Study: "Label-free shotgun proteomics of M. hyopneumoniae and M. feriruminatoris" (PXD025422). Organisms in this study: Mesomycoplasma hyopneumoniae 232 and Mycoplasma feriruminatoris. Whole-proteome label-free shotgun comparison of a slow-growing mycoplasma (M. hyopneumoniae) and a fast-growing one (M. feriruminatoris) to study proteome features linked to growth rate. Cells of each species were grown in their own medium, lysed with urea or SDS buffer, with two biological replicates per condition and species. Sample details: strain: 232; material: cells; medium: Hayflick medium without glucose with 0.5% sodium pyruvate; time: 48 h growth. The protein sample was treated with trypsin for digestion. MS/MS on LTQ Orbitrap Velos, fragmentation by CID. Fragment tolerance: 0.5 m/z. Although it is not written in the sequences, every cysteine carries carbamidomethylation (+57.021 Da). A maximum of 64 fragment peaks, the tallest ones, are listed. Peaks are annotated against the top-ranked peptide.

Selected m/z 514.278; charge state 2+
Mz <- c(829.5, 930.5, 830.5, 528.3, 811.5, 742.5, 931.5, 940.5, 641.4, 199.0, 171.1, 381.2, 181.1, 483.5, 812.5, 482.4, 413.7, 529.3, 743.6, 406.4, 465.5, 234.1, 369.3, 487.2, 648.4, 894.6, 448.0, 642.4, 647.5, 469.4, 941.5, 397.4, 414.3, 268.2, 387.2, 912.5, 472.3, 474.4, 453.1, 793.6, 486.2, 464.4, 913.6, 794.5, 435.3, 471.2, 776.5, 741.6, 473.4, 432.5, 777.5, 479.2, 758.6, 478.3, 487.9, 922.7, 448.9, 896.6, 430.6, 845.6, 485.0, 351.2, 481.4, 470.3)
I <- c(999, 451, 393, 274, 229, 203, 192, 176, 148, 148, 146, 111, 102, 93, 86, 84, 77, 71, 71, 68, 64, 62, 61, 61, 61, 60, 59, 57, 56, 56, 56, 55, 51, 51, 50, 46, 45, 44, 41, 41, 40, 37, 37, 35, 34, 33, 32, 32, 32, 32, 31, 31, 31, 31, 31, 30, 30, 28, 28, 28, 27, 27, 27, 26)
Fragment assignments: 234.1 (y2), 381.2 (y3), 528.3 (y4), 641.4 (y5), 742.5 (y6), 829.5 (y7), 930.5 (y8), 199.0 (b2), 387.2 (b4), 811.5 (y7-H2O), 912.5 (y8-H2O), 181.1 (b2-H2O), 268.2 (b3-H2O), 369.3 (b4-H2O), 482.4 (b5-H2O), 171.1 (a2), 472.3 (a5), 529.3 (y4 isotope), 642.4 (y5 isotope), 743.6 (y6 isotope), 812.5 (y7-H2O isotope), 830.5 (y7 isotope), 931.5 (y8 isotope)
What it could be: {"PTSTIFFSK": "99%"}
Mods: none
Calculated monoisotopic mass: 1026.5386 Da
From protein: DUF1410 domain-containing protein (mhp446, Q600K9)
Measured neutral mass: 1026.541 Da
Stretches of unproven order: S8-K9